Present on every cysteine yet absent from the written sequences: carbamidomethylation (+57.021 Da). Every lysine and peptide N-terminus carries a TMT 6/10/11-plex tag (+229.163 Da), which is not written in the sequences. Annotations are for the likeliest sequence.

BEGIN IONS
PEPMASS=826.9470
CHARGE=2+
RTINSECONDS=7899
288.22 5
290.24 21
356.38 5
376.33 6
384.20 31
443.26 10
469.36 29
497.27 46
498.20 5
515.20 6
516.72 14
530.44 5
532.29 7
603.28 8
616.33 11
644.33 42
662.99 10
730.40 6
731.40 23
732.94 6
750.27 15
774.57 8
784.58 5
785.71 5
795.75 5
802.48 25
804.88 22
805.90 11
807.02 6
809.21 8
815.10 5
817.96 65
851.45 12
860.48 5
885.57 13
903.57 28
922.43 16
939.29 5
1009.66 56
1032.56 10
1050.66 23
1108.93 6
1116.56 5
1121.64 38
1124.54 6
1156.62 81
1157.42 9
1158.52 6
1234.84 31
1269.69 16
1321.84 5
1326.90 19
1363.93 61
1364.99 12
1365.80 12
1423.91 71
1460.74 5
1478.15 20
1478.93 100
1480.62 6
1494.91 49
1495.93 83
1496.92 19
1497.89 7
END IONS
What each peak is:
290.24: y2 +DR
532.29: y4 +LE
603.28: y5 +A
750.27: y6 +F
851.45: y7 +T
922.43: y8 +A
1009.66: y9 +S
1156.62: y10 +F
1269.69: y11 +L
1326.90: y12 +G
384.20: b2 +PG
497.27: b3 +L
644.33: b4 +F
731.40: b5 +S
802.48: b6 +A
903.57: b7 +T
1050.66: b8 +F
1121.64: b9 +A
1234.84: b10 +L
1363.93: b11 +E
1478.93: b12 +D
515.20: y4-NH3
784.58: b6-H2O
885.57: b7-H2O
1032.56: b8-H2O
1460.74: b12-H2O
356.38: a2
469.36: a3
616.33: a4
774.57: a6
817.96: p-H2O(2+)
498.20: b3 isotope
1157.42: y10 isotope
1364.99: b11 isotope
Possible sequences:
- PGLFSATFALEDR, probability 99%
Elemental formula: C73[13C]4H118N17[15N]O22
Calculated monoisotopic mass: 1651.8773 Da
Precursor error: +1.3 ppm
Matched intensity: 67%
Backbone bonds with an ion: 12 of 12
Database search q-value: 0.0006
Species: Paratrimastix pyriformis
Precursor neutral mass: 1651.879 Da

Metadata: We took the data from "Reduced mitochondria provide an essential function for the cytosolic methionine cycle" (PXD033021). The sample analysed here came from Paratrimastix pyriformis. Differential centrifugation fractions (9 pellets plus cytosol); SP3 trypsin digestion; TMT10plex labelling; pooled and high-pH reversed-phase fractionated into 8 fractions; nanoLC on 50 cm EASY-Spray column, Orbitrap Fusion SPS-MS3. Experimental condition: material: cells; tmt channels: differential centrifugation subcellular fractions (LOPIT). Enzyme: trypsin. Tandem mass spectra were obtained on Orbitrap Fusion by means of CID fragmentation. Expect fragment mass errors of up to 0.5 m/z.